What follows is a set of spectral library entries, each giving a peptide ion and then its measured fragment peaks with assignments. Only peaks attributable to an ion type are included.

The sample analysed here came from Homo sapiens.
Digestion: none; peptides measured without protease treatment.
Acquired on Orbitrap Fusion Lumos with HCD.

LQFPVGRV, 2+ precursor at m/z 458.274
120.081 -> 0.031 (F immonium),
169.133 -> 0.012 (internal PV-CO),
197.128 -> 0.019 (internal PV),
214.155 -> 0.029 (a2),
217.134 -> 0.013 (internal FP-CO),
225.123 -> 0.152 (b2-NH3),
242.150 -> 0.526 (b2),
245.128 -> 0.015 (internal FP),
248.139 -> 0.028 (internal QF-CO),
264.169 -> 0.149 (y5²⁺),
276.134 -> 0.012 (internal QF),
331.209 -> 0.044 (y3),
337.703 -> 0.040 (y6²⁺),
344.197 -> 0.016 (internal FPV),
389.218 -> 0.045 (b3),
410.251 -> 0.018 (internal PVGR),
430.277 -> 0.058 (y4),
510.303 -> 0.040 (y5-NH3),
527.330 -> 0.823 (y5),
657.372 -> 0.049 (y6-NH3),
674.398 -> 1.000 (y6),
785.431 -> 0.104 (y7-NH3),
802.457 -> 0.047 (y7)
Estimated probability: 99%

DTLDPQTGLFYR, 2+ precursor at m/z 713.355
120.081 -> 0.015 (F immonium),
136.075 -> 0.012 (Y immonium),
175.119 -> 0.023 (y1),
187.144 -> 0.015 (internal TL-CO),
189.087 -> 0.120 (a2),
197.128 -> 0.012 (internal TL-H2O),
198.123 -> 0.019 (internal PQ-CO),
199.071 -> 0.043 (b2-H2O),
201.123 -> 0.020 (internal LD-CO),
215.139 -> 0.012 (internal TL),
217.082 -> 0.170 (b2),
226.119 -> 0.061 (internal PQ),
229.118 -> 0.032 (internal LD),
312.155 -> 0.126 (b3-H2O),
327.166 -> 0.022 (internal PQT),
330.166 -> 0.032 (b3),
338.183 -> 0.026 (y2),
341.145 -> 0.154 (internal DPQ),
427.183 -> 0.034 (b4-H2O),
445.193 -> 0.066 (b4),
454.229 -> 0.214 (internal LDPQ),
482.256 -> 0.056 (y8-H2O²⁺),
485.250 -> 0.057 (y3),
491.261 -> 0.250 (y8²⁺),
598.335 -> 0.019 (y4),
655.355 -> 0.093 (y5),
756.404 -> 0.207 (y6),
867.440 -> 0.029 (y7-NH3),
884.462 -> 0.079 (y7),
963.501 -> 0.024 (y8-H2O),
964.489 -> 0.031 (y8-NH3),
981.515 -> 1.000 (y8),
1078.536 -> 0.013 (y9-H2O),
1096.542 -> 0.190 (y9),
1209.626 -> 0.037 (y10)
Estimated probability: 99%

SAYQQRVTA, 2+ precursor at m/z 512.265
131.082 -> 0.466 (a2),
136.076 -> 0.992 (Y immonium),
159.077 -> 0.269 (b2),
173.092 -> 0.042 (y2-H2O),
173.129 -> 0.019 (internal VT-CO),
191.103 -> 0.254 (y2),
201.124 -> 0.038 (internal VT),
207.113 -> 0.064 (internal AY-CO),
235.108 -> 0.020 (internal AY),
292.129 -> 0.218 (internal YQ),
304.130 -> 0.031 (b3-H2O),
322.139 -> 0.098 (b3),
342.693 -> 0.071 (y6-H2O²⁺),
351.699 -> 0.041 (y6²⁺),
359.168 -> 0.026 (b6-NH3²⁺),
367.683 -> 0.111 (b6²⁺),
413.229 -> 0.036 (internal QQR),
424.226 -> 0.037 (y7-H2O²⁺),
424.717 -> 0.088 (y7-NH3²⁺),
433.230 -> 0.133 (y7²⁺),
446.273 -> 0.207 (y4),
450.195 -> 0.026 (b4),
467.740 -> 0.031 (b8²⁺),
485.283 -> 0.040 (internal QRVT),
503.257 -> 0.062 (p-H2O²⁺),
556.321 -> 0.058 (y5-H2O),
557.303 -> 0.050 (y5-NH3),
574.331 -> 0.863 (y5),
576.290 -> 0.097 (internal YQQR),
684.380 -> 0.063 (y6-H2O),
685.363 -> 0.272 (y6-NH3),
702.390 -> 1.000 (y6),
717.334 -> 0.017 (b6-NH3),
734.359 -> 0.205 (b6),
805.432 -> 0.107 (a7),
816.399 -> 0.021 (b7-NH3),
833.427 -> 0.187 (b7),
847.442 -> 0.025 (y7-H2O),
848.427 -> 0.070 (y7-NH3),
865.453 -> 0.888 (y7),
936.490 -> 0.042 (y8)
Estimated probability: 99%